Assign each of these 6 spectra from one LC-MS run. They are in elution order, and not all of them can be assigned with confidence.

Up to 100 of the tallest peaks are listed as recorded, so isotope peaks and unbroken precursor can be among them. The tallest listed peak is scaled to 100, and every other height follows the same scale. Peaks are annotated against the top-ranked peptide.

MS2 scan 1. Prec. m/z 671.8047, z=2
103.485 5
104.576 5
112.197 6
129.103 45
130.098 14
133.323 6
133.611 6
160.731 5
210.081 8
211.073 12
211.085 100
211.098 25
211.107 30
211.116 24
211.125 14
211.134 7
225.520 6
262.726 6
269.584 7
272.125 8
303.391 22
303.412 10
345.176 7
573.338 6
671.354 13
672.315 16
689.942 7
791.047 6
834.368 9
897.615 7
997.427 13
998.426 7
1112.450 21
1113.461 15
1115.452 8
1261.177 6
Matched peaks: b3 (345.176) | y7 (834.368) | y8 (997.427) | y8 M+1 (998.426) | y9 (1112.450) | y9 M+1 (1113.461)
Peptide candidates:
1) TKDYTAQDEDR at M+1: 80%

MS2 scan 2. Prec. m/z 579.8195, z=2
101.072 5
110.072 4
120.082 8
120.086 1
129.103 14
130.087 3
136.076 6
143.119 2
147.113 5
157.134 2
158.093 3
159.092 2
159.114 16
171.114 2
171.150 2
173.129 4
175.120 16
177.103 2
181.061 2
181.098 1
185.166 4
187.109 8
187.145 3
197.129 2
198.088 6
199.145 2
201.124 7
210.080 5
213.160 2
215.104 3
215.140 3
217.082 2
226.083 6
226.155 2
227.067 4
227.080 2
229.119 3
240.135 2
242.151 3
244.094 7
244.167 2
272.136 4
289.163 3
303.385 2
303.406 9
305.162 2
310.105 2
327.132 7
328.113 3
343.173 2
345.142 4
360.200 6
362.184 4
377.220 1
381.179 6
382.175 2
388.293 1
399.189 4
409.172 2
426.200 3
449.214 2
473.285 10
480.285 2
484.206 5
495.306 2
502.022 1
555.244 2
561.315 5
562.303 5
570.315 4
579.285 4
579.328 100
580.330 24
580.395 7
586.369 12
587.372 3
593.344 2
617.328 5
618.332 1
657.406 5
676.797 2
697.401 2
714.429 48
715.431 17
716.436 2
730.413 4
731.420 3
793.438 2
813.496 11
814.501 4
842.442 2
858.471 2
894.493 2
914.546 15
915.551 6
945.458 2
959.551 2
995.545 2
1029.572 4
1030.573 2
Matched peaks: a1 (101.072) | y1-NH3 (158.093) | int TV-CO (173.129) | y1 (175.120) | int TV (201.124) | int DT (217.082) | b2-H2O (226.083) | b2-NH3 (227.067) | int GAL (242.151) | b2 (244.094) | y2-NH3 (272.136) | y2 (289.163) | b3-H2O (327.132) | b3-NH3 (328.113) | y3-NH3 (343.173) | b3 (345.142) | y3 (360.200) | b4-H2O (426.200) | y4 (473.285) | b5-NH3 (484.206) | b6-NH3 (555.244) | precursor-H2O^2+ (570.315) | y5 (586.369) | y5 M+1 (587.372) | y6 (657.406) | y7-NH3 (697.401) | y7 (714.429) | y7 M+1 (715.431) | y7 M+2 (716.436) | y8 (813.496) | y8 M+1 (814.501) | y9 (914.546) | y9 M+1 (915.551) | y10 (1029.572) | y10 M+1 (1030.573)
Peptide candidates:
1) QDTVGALLANR at M+1: 99%

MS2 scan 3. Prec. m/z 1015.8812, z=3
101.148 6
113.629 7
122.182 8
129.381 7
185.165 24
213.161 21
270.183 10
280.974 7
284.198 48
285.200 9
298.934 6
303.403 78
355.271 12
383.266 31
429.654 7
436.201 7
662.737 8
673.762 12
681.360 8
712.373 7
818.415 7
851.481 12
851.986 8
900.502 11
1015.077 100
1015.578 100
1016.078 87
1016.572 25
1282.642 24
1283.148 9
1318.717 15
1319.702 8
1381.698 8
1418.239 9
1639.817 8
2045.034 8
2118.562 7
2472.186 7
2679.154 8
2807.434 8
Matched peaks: a2 (185.165) | b2 (213.161) | int AVV (270.183) | b3 (284.198) | b3 M+1 (285.200) | a4 (355.271) | b4 (383.266) | y6 (681.360) | y7 (818.415) | y22^2+ (1282.642) | y22^2+ M+1 (1283.148) | y24^2+ (1381.698) | y14 (1639.817)
Peptide candidates:
1) VIAVVPQ[+0.9840]DSVLFHNTIEHNIHYGNLSK: 30%
2) VIAVVPQDSVLFHNTIEHNIHYGNLSK at M+1: 30%
3) VIAVVPQDSVLFHN[+0.9840]TIEHNIHYGNLSK: 15%
4) VIAVVPQDSVLFHNTIEHN[+0.9840]IHYGNLSK: 10%

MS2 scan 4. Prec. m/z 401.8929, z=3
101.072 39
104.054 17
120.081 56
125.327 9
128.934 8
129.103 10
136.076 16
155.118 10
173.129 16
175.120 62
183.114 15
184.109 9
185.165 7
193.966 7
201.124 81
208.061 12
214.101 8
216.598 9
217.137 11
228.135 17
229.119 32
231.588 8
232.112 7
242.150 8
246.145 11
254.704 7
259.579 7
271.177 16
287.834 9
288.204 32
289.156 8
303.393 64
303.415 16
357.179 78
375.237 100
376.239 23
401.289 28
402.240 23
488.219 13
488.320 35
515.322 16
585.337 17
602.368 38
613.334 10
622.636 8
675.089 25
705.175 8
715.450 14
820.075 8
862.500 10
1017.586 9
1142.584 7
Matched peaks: immonium Q (101.072) | immonium M (104.054) | y1 (175.120) | a2 (201.124) | int IN (228.135) | b2 (229.119) | int LQ (242.150) | y2-NH3 (271.177) | y2 (288.204) | b3 (357.179) | y3 (375.237) | y3 M+1 (376.239) | b4 (488.219) | y4 (488.320) | y5-NH3 (585.337) | y5 (602.368) | y6 (715.450)
Peptide candidates:
1) DLQMINISLR at M+1: 99%

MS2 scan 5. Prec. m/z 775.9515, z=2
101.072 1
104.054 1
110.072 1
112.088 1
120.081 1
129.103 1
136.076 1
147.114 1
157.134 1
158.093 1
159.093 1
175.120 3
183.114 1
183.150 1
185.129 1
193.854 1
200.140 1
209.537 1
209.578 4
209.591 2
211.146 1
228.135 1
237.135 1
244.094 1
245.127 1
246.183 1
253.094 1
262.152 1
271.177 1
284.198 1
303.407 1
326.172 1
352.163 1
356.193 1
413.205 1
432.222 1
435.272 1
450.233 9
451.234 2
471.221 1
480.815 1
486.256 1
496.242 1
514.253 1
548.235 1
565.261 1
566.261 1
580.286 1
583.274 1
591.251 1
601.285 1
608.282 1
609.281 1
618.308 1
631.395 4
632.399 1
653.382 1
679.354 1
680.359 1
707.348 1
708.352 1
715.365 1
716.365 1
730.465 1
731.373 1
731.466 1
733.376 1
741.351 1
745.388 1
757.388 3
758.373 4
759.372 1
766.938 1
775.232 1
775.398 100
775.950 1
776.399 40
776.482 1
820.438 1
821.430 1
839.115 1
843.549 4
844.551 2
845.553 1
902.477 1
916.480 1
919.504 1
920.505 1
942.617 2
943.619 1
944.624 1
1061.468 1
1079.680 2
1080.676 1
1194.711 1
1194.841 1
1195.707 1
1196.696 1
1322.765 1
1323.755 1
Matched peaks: immonium Q (101.072) | immonium H (110.072) | immonium R-NH3 (112.088) | immonium F (120.081) | y1-NH3 (158.093) | y1 (175.120) | a2 (200.140) | b2 (228.135) | y2-NH3 (271.177) | int DHV (352.163) | b3 (356.193) | y3 (435.272) | b4 (471.221) | a5 (580.286) | b5-NH3 (591.251) | b5 (608.282) | b5 M+1 (609.281) | y5 (631.395) | y5 M+1 (632.399) | a6 (679.354) | a6 M+1 (680.359) | b6 (707.348) | b6 M+1 (708.352) | y6 (730.465) | y6 M+1 (731.466) | precursor-NH3^2+ (766.938) | b7 (820.438) | y7 (843.549) | y7 M+1 (844.551) | y7 M+2 (845.553) | b8-NH3 (902.477) | b8 (919.504) | b8 M+1 (920.505) | y8 (942.617) | y8 M+1 (943.619) | y8 M+2 (944.624) | y9 (1079.680) | y9 M+1 (1080.676) | y10 (1194.711) | y10 M+1 (1195.707) | y11 (1322.765)
Peptide candidates:
1) NLQDHVLVPVFLR at M+1: 99%

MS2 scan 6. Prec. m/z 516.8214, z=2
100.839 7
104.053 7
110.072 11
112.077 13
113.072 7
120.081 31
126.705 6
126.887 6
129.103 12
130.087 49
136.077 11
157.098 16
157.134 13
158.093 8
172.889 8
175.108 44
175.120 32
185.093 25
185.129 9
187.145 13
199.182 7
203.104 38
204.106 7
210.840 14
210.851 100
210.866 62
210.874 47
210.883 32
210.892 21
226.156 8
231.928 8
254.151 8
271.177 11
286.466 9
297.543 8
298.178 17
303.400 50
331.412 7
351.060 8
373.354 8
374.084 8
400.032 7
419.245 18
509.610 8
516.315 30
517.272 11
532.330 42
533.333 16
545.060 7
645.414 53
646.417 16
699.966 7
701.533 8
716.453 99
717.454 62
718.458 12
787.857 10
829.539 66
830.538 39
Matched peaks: immonium M (104.053) | int IA-CO (157.134) | y1-NH3 (158.093) | a2 (175.108) | y1 (175.120) | b2-H2O (185.093) | int IA (185.129) | b2 (203.104) | b2 M+1 (204.106) | y2-NH3 (271.177) | b3-H2O (298.178) | y3 (419.245) | y4 (532.330) | y4 M+1 (533.333) | y5 (645.414) | y5 M+1 (646.417) | y6 (716.453) | y6 M+1 (717.454) | y6 M+2 (718.458) | y7 (829.539) | y7 M+1 (830.538)
Peptide candidates:
1) TTIALLMLR at M+1: 99%

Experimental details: Source organism: Drosophila melanogaster. Digestion of the proteins employed trypsin. Fragmentation method: HCD.